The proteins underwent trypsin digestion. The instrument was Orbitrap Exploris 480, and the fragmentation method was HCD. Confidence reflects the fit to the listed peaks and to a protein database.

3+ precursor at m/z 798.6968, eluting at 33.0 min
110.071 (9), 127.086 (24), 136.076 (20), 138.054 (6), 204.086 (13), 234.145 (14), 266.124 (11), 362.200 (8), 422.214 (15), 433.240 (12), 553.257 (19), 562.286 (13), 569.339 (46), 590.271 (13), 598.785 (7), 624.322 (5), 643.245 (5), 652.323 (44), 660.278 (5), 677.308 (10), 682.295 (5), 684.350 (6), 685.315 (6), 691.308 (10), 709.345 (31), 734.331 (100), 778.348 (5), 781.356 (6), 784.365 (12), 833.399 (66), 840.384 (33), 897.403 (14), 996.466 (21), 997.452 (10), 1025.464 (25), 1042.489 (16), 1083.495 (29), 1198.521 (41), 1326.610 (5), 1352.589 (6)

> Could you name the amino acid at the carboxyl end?
Lysine, written K.

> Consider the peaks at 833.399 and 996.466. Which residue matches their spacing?
The peaks are 163.067 apart, matching tyrosine (Y) with residue mass 163.063.

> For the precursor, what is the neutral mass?
(m/z − 1.00728) × 3 = 2393.069 Da.

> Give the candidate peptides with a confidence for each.
HQGVMVGMGQK[Carbamyl]DSYVGDEAQSK (probable, 90%)

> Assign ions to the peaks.
234.145: y2, 362.200: y3, 433.240: y4, 562.286: y5, 677.308: y6, 734.331: y7, 833.399: y8, 996.466: y9, 1083.495: y10, 1198.521: y11, 685.315: y12++, 266.124: b2, 422.214: b4, 553.257: b5, 652.323: b6, 709.345: b7, 840.384: b8, 897.403: b9, 1025.464: b10, 598.785: b11++, 660.278: y6-NH3, 1352.589: y12-NH3, 590.271: b11-NH3++, 691.308: b13-NH3++, 110.071: imm H, 136.076: imm Y

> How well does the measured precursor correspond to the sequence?
m/z calculated: 798.6986. Resulting error: -2.3 ppm.